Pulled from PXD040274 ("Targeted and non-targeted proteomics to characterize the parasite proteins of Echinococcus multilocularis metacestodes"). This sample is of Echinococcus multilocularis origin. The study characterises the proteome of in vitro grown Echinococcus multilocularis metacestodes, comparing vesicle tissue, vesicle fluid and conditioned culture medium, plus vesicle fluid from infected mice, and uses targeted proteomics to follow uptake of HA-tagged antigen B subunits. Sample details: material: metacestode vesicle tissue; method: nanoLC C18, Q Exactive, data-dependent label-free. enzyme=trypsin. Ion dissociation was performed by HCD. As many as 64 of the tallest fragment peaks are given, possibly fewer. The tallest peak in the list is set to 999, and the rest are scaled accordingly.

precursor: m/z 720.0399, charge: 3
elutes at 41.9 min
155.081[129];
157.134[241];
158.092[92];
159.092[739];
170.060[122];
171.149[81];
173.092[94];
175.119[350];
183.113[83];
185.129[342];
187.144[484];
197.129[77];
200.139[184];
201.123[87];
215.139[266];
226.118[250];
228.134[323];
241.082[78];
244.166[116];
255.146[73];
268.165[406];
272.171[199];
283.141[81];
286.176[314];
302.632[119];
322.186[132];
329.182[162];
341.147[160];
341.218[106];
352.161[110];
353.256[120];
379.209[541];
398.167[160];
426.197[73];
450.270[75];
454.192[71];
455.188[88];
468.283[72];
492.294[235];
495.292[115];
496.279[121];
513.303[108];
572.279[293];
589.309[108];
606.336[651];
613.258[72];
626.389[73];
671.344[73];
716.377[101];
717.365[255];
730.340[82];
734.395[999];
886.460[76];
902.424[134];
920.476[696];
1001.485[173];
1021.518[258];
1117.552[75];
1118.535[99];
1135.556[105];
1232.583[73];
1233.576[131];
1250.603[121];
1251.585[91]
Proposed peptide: LATINLGPQDNTWQNLGFR 0.99
Mods: none
Precursor error: +0.5 ppm
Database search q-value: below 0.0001
Taxon: Echinococcus multilocularis
Precursor neutral mass: 2157.098 Da
Order taken from the database: L1-A2, I4-N5, G7-Q9
Assigned peaks: 155.081 (internal GP) | 157.134 (a2) | 158.092 (y1-NH3) | 159.092 (imm W) | 173.092 (internal AT) | 175.119 (y1) | 185.129 (b2) | 187.144 (internal TI-CO) | 197.129 (internal TI-H2O) | 200.139 (internal IN-CO) | 215.139 (internal TI) | 226.118 (internal PQ) | 228.134 (internal IN) | 268.165 (b3-H2O) | 283.141 (internal GPQ) | 286.176 (b3) | 322.186 (y2) | 329.182 (internal TIN) | 341.147 (internal PQD) | 341.218 (internal INL) | 379.209 (y3) | 398.167 (internal GPQD) | 455.188 (internal PQDN) | 492.294 (y4) | 495.292 (b5-H2O) | 496.279 (b5-NH3) | 513.303 (b5) | 589.309 (y5-NH3) | 606.336 (y5) | 626.389 (b6) | 717.365 (y6-NH3) | 734.395 (y6) | 920.476 (y7) | 1021.518 (y8) | 1117.552 (y9-H2O) | 1118.535 (y9-NH3) | 1135.556 (y9) | 1232.583 (y10-H2O) | 1233.576 (y10-NH3) | 1250.603 (y10)